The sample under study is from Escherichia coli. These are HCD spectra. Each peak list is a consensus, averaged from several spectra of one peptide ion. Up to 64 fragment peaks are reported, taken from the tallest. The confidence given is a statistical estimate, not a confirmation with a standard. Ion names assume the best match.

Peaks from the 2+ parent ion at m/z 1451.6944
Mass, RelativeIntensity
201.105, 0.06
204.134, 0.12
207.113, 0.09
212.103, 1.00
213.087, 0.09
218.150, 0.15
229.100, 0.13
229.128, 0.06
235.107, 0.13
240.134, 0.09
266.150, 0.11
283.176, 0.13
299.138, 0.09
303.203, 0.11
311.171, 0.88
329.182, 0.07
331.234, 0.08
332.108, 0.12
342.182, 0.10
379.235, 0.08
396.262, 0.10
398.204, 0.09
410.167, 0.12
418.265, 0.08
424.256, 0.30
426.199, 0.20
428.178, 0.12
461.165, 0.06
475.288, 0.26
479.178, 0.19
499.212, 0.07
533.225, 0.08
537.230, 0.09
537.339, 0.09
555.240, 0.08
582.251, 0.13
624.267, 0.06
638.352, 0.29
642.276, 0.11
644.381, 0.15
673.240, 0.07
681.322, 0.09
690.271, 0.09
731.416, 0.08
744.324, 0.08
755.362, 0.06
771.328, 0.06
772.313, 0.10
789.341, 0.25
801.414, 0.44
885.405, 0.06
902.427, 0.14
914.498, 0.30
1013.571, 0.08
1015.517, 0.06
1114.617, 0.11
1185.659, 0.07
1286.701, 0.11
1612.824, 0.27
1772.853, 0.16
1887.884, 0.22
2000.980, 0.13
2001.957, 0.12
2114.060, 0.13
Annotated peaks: 218.150 y2 +AK, 331.234 y3 +L, 418.265 y4 +S, 475.288 y5 +G, 638.352 y6 +Y, 801.414 y7 +Y, 914.498 y8 +I, 1013.571 y9 +V, 1114.617 y10 +T, 1185.659 y11 +A, 1286.701 y12 +T, 1612.824 y15 +PND, 1772.853 y16 +C[Carbamidomethyl], 1887.884 y17 +D, 2000.980 y18 +I, 2114.060 y19 +L, 235.107 b2 +FS, 479.178 b4 +ED, 690.271 b6 +PN, 789.341 b7 +V, 902.427 b8 +L, 1015.517 b9 +I, 461.165 b4-H2O, 771.328 b7-H2O, 772.313 b7-NH3, 885.405 b8-NH3, 207.113 a2, 212.103 internal PN, 213.087 internal DP, 311.171 internal PNV, 329.182 internal GSLA, 332.108 internal SED, 424.256 internal PNVL, 426.199 internal DPNV, 428.178 internal PNDT, 499.212 internal PNDTA, 537.339 internal PNVLI, 2001.957 y18 isotope
Top candidate: FSEDPNVLIDC[Carbamidomethyl]PNDTATVIYYGSLAK
Match confidence: 0.99
Close rivals: n/a
Modifications: carbamidomethylation on C11
Elemental formula: C129H196N30O44S
Monoisotopic mass: 2901.3742 Da
Intensity explained: 74%
Residues whose order the peaks leave open: F1-S2, E3-D4, P5-N6, P12-D14, A25-K26